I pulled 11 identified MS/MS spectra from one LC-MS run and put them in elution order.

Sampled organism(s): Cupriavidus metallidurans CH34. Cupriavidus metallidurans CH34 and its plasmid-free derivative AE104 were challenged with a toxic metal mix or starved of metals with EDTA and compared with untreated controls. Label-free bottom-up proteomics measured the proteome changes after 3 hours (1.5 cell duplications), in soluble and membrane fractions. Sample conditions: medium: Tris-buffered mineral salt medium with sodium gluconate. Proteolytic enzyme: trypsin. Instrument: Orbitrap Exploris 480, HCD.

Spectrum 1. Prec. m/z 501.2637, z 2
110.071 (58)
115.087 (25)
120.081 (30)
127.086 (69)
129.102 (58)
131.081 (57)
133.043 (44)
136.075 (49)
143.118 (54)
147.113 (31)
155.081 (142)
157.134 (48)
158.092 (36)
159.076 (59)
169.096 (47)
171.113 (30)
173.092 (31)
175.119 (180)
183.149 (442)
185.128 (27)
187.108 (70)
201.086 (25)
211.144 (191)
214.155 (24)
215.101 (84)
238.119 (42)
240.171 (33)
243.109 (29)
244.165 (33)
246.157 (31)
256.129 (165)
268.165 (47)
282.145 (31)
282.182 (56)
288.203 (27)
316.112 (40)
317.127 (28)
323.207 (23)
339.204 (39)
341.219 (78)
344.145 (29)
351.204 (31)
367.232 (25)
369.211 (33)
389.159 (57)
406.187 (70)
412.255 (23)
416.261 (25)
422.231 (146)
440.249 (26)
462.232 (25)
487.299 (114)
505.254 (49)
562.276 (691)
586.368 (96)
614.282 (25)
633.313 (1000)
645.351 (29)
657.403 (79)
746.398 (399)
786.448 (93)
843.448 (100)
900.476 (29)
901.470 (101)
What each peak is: 175.119 (y1+) | 246.157 (y2+) | 406.187 (y3+) | 505.254 (y4+) | 562.276 (y5+) | 633.313 (y6+) | 746.398 (y7+) | 843.448 (y8+) | 422.231 (y8++) | 900.476 (y9+) | 159.076 (b2+) | 256.129 (b3+) | 369.211 (b4+) | 440.249 (b5+) | 158.092 (y1-NH3+) | 389.159 (y3-NH3+) | 238.119 (b3-H2O+) | 351.204 (b4-H2O+) | 131.081 (a2+) | 341.219 (a4+) | 412.255 (a5+) | 127.086 (int(GP-CO)) | 155.081 (int(GP)) | 157.134 (int(LA-CO)) | 183.149 (int(PL-CO)) | 185.128 (int(LA)) | 211.144 (int(PL)) | 268.165 (int(GPL)) | 282.182 (int(PLA)) | 317.127 (int(GVC[Carbamidomethyl])) | 339.204 (int(GPLA)) | 133.043 (imm. C(cam))
Call: TGPLAGVC[Carbamidomethyl]AR
ID confidence: almost certain, 99%
Other candidates: none in contention
Mass error: +0.4 ppm; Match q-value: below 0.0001
Probably co-isolated: VDEAVAQLR (2+, m/z 500.77): 215.101 (b2+) | 288.203 (y2+) | 344.145 (b3+) | 416.261 (y3+) | 487.299 (y4+) | 586.368 (y5+) | 657.403 (y6+) | 786.448 (y7+) | 901.470 (y8+)

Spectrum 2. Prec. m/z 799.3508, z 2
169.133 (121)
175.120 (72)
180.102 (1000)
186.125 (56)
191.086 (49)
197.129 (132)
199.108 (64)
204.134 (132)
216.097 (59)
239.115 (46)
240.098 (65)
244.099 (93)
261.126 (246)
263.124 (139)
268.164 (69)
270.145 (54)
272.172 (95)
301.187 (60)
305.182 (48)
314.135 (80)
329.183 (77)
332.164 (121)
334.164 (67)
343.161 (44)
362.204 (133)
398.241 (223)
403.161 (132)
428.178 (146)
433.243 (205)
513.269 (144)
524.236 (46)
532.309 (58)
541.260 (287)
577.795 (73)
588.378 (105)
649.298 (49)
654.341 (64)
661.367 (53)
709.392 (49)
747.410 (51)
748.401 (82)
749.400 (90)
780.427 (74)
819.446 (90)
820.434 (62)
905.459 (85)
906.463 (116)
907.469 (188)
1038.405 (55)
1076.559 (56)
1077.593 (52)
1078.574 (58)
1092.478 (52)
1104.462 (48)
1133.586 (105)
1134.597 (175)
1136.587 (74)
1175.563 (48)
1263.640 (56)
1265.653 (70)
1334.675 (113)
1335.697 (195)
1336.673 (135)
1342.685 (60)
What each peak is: 204.134 (y2+) | 301.187 (y3+) | 398.241 (y4+) | 1092.478 (y10+) | 343.161 (b3+) | 186.125 (y2-H2O+)
Call: VDQYGNESFC[Carbamidomethyl]PPGK
ID confidence: highly likely, 90%
Other candidates: none in contention
Mass error: -0.5 ppm; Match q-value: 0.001

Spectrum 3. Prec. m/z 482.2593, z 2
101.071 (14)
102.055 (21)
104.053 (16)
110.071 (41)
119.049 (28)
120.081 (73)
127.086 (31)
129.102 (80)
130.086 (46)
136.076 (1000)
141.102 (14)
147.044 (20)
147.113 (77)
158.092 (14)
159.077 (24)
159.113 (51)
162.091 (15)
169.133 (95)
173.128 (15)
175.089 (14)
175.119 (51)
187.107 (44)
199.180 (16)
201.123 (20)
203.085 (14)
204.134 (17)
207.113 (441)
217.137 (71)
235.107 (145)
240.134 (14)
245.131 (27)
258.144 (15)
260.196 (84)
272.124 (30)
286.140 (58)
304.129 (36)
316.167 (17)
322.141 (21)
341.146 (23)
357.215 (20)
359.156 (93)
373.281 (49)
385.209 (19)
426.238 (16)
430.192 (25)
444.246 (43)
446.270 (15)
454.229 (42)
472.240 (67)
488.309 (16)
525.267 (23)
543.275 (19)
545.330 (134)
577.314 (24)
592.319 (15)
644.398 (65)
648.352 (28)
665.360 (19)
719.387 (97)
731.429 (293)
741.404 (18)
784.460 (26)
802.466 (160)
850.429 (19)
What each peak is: 175.119 (y1+) | 446.270 (y4+) | 577.314 (y5+) | 648.352 (y6+) | 719.387 (y7+) | 850.429 (y8+) | 245.131 (b2+) | 316.167 (b3+) | 158.092 (y1-NH3+) | 217.137 (a2+) | 104.053 (imm. M)
Call: LMAAMLSAR
ID confidence: highly likely, 90%
Other candidates: none in contention
Mass error: -0.1 ppm; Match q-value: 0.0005

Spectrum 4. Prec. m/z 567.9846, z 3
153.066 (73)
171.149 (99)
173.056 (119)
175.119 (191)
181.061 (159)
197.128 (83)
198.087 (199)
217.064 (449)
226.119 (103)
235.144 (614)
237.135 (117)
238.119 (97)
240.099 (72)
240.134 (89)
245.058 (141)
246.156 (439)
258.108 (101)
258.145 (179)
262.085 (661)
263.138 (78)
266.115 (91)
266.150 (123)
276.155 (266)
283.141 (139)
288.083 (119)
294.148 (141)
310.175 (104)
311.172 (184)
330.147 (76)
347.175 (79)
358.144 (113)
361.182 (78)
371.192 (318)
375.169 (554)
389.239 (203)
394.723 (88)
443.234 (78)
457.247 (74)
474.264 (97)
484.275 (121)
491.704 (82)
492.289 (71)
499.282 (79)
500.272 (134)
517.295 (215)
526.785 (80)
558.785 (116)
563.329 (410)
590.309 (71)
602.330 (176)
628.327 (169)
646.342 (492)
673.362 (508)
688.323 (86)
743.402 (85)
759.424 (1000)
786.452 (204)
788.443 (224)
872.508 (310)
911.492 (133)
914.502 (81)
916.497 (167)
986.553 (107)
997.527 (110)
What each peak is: 175.119 (y1+) | 246.156 (y2+) | 361.182 (y3+) | 474.264 (y4+) | 602.330 (y5+) | 673.362 (y6+) | 786.452 (y7+) | 914.502 (y8+) | 492.289 (b5+) | 563.329 (b6+) | 788.443 (b8+) | 394.723 (b8++) | 916.497 (b9+) | 743.402 (y14-H2O++) | 171.149 (a2+) | 226.119 (int(GAP))
Call: VVVHGAPQQLAQLDAR
ID confidence: almost certain, 99%
Other candidates: none in contention
Mass error: -0.1 ppm; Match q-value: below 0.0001
Probably co-isolated: M[Oxidation]NIIEQIEK (2+, m/z 567.30): 262.085 (b2+) | 276.155 (y2+) | 375.169 (b3+) | 389.239 (y3+) | 517.295 (y4+) | 646.342 (y5+) | 759.424 (y6+) | 872.508 (y7+) | 986.553 (y8+)

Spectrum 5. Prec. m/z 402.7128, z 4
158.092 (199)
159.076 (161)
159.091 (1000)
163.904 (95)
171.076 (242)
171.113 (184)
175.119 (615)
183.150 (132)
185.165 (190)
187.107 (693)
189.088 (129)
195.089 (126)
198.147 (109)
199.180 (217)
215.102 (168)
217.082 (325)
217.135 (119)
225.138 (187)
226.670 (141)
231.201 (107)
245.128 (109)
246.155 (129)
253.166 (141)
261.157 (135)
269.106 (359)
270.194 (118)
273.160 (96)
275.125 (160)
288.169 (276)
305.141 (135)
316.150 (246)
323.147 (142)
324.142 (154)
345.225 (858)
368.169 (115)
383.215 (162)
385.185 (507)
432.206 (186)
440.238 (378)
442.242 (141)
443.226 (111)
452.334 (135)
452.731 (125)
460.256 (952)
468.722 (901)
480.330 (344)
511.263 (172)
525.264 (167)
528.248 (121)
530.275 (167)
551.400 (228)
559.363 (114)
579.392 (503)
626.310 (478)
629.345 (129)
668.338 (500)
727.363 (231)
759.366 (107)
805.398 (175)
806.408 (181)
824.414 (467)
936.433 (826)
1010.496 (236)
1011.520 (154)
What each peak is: 175.119 (y1+) | 345.225 (y3+) | 460.256 (y4+) | 269.106 (b2+) | 936.433 (b8+) | 468.722 (b8++) | 525.264 (b9++) | 158.092 (y1-NH3+) | 270.194 (y2-H2O+) | 442.242 (y4-H2O+) | 443.226 (y4-NH3+)
Call: MHERPIGDLVDGLR
ID confidence: highly likely, 90%
Other candidates: none in contention
Mass error: -1.8 ppm; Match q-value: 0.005

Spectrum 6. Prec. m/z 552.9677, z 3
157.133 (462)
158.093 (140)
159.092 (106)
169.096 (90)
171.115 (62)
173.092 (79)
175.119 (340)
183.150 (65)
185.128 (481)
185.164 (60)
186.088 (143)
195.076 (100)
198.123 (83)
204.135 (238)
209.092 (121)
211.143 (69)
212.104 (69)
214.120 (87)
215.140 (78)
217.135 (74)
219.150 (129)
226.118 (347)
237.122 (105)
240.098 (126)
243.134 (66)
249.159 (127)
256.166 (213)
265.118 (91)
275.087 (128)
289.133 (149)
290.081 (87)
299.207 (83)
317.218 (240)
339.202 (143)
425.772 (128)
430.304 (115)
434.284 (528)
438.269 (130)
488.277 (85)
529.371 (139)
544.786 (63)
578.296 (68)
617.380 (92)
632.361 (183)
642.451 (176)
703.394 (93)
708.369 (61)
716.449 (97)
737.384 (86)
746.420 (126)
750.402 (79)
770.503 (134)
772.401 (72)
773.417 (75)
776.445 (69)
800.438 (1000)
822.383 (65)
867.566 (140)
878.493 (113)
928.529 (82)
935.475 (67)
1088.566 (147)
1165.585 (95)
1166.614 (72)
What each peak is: 175.119 (y1+) | 703.394 (y6+) | 800.438 (y7+) | 928.529 (y8+) | 1088.566 (y9+) | 544.786 (y9++) | 772.401 (y14++) | 185.128 (b2+) | 256.166 (b3+) | 158.093 (y1-NH3+) | 157.133 (a2+) | 214.120 (int(AAA)) | 226.118 (int(PGA)) | 159.092 (imm. W)
Call: LAAALEC[Carbamidomethyl]KPGATWLR
ID confidence: almost certain, 99%
Other candidates: none in contention
Mass error: -0.3 ppm; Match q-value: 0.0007

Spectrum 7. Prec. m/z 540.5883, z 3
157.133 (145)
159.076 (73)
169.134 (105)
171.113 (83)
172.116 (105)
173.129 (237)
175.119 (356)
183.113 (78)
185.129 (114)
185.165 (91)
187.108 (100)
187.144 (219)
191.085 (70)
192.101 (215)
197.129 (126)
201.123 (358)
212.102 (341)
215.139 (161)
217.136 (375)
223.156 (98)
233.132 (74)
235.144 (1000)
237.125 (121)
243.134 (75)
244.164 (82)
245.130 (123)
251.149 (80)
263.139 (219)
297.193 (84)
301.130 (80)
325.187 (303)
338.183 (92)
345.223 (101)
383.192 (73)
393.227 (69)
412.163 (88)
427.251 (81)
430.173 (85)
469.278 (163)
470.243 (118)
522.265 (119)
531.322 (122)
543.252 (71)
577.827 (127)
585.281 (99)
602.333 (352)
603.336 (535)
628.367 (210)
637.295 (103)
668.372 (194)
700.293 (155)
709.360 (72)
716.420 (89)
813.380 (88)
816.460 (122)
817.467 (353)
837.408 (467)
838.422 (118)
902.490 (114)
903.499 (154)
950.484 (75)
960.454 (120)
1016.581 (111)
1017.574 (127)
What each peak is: 175.119 (y1+) | 470.243 (y4+) | 585.281 (y5+) | 700.293 (y6+) | 813.380 (y7+) | 960.454 (y8+) | 185.129 (b2+) | 157.133 (a2+) | 244.164 (a3+)
Call: IASMEQFLDDASHR
ID confidence: highly likely, 90%
Other candidates: none in contention
Mass error: +1.3 ppm; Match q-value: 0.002
Probably co-isolated: MLSIDEAFR (2+, m/z 541.27): 245.130 (b2+) | 393.227 (y3+) | 522.265 (y4+) | 637.295 (y5+) | 837.408 (y7+)

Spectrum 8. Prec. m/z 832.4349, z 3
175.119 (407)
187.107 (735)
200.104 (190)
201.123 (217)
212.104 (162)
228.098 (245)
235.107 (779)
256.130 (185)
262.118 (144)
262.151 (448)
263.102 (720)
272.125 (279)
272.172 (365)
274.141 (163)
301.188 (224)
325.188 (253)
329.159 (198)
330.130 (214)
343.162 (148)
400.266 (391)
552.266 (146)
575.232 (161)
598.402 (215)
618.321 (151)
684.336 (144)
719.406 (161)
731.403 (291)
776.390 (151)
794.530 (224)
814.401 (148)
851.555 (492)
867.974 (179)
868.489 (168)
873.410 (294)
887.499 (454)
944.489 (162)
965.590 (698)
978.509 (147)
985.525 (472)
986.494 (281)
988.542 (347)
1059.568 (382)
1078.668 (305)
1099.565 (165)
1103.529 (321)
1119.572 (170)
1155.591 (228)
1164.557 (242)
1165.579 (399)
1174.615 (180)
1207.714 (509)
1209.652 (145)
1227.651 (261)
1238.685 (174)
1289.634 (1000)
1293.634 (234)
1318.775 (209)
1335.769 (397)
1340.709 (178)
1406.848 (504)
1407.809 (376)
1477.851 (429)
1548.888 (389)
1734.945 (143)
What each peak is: 175.119 (y1+) | 272.172 (y2+) | 400.266 (y3+) | 598.402 (y5+) | 794.530 (y7+) | 851.555 (y8+) | 965.590 (y9+) | 1078.668 (y10+) | 1207.714 (y11+) | 1335.769 (y12+) | 1477.851 (y14+) | 1548.888 (y15+) | 1734.945 (y16+) | 867.974 (y16++) | 187.107 (b2+) | 274.141 (b3+) | 1059.568 (y20-NH3++) | 256.130 (b3-H2O+) | 343.162 (b4-H2O+) | 329.159 (int(AWA)) | 330.130 (int(AEE))
Call: SVSSAEEAWAAAQEINGPVVVKPR
ID confidence: almost certain, 99%
Other candidates: none in contention
Mass error: +0.5 ppm; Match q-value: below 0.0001

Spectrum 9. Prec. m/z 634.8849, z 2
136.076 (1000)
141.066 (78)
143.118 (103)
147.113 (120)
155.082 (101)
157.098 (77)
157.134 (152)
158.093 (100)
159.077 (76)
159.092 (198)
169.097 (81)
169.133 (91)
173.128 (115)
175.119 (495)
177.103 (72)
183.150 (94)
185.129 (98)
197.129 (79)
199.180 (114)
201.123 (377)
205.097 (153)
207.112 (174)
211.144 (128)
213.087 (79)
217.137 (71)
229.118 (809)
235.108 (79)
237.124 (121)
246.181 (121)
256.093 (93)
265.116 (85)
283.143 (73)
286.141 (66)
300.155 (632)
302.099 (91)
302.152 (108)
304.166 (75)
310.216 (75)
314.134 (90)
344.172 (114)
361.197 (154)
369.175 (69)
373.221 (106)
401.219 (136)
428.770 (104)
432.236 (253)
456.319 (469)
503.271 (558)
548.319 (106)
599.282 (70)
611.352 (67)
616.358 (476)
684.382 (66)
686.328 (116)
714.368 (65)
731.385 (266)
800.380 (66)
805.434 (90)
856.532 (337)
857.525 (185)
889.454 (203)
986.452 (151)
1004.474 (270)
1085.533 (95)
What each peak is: 147.113 (y1+) | 246.181 (y2+) | 456.319 (y4+) | 856.532 (y8+) | 428.770 (y8++) | 229.118 (b2+) | 300.155 (b3+) | 201.123 (a2+) | 302.152 (int(PGF)) | 304.166 (int(GFV)) | 310.216 (int(VPI)) | 401.219 (int(PGFV)) | 611.352 (int(PGFVPI))
Call: VEALPGFVPIVK
ID confidence: almost certain, 99%
Other candidates: none in contention
Mass error: +1.0 ppm; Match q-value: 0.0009

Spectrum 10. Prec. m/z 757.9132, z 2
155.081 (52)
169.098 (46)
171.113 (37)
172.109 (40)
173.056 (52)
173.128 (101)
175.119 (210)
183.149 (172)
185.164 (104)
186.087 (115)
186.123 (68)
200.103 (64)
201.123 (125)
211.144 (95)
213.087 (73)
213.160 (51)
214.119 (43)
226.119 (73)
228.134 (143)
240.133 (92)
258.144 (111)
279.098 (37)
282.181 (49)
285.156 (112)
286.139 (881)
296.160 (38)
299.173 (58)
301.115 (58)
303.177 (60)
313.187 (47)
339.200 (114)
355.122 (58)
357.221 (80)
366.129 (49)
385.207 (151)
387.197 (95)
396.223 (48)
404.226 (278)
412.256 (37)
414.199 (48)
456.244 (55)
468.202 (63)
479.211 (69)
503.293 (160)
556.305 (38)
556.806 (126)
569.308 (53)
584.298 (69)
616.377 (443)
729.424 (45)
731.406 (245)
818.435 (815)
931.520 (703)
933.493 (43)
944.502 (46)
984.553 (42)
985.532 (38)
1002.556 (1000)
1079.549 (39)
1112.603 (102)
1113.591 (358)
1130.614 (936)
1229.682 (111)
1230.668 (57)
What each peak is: 175.119 (y1+) | 303.177 (y2+) | 404.226 (y3+) | 503.293 (y4+) | 616.377 (y5+) | 731.406 (y6+) | 818.435 (y7+) | 931.520 (y8+) | 1002.556 (y9+) | 1130.614 (y10+) | 1229.682 (y11+) | 173.056 (b2+) | 286.139 (b3+) | 385.207 (b4+) | 584.298 (b6+) | 387.197 (y3-NH3+) | 984.553 (y9-H2O+) | 985.532 (y9-NH3+) | 1112.603 (y10-H2O+) | 1113.591 (y10-NH3+) | 556.806 (y10-H2O++) | 258.144 (a3+) | 556.305 (a6+) | 172.109 (int(QA-CO)) | 173.128 (int(LS-CO)) | 185.164 (int(LV-CO)) | 200.103 (int(QA)) | 201.123 (int(LS)) | 213.160 (int(LV)) | 228.134 (int(VQ)) | 299.173 (int(VQA)) | 313.187 (int(QAL)) | 412.256 (int(LVQA)) | 456.244 (int(DLVQ))
Call: GDLVQALSDLVTQR
ID confidence: almost certain, 99%
Other candidates: none in contention
Mass error: +1.2 ppm; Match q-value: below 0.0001

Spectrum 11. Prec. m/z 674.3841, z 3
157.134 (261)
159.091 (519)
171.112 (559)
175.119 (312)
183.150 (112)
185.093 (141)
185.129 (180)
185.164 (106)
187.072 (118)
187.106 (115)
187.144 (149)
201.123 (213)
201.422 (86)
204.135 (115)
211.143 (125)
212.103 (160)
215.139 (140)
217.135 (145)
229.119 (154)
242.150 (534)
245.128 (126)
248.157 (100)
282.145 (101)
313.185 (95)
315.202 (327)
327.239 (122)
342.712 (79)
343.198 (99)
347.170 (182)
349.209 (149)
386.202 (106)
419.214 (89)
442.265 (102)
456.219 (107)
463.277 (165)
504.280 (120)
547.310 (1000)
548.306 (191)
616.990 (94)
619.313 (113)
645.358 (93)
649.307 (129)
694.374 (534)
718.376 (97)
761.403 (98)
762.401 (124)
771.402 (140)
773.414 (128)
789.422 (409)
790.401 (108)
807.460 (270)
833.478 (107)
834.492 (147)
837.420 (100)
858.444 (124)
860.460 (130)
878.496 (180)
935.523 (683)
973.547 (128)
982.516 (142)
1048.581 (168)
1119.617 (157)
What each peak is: 248.157 (y2+) | 349.209 (y3+) | 547.310 (y5+) | 694.374 (y6+) | 807.460 (y7+) | 878.496 (y8+) | 935.523 (y9+) | 171.112 (b2+) | 242.150 (b3+) | 442.265 (b5+) | 789.422 (b8+) | 973.547 (b10+) | 771.402 (b8-H2O+) | 157.134 (int(AI-CO)) | 185.093 (int(SP)) | 185.129 (int(AI)) | 201.123 (int(IS)) | 217.135 (int(FP-CO)) | 245.128 (int(FP)) | 313.185 (int(ALGA)) | 343.198 (int(AAIS)) | 645.358 (int(PSYLAL))
Call: VAAISPSYLALGAIFPTTTK
ID confidence: almost certain, 99%
Other candidates: none in contention
Mass error: +3.0 ppm; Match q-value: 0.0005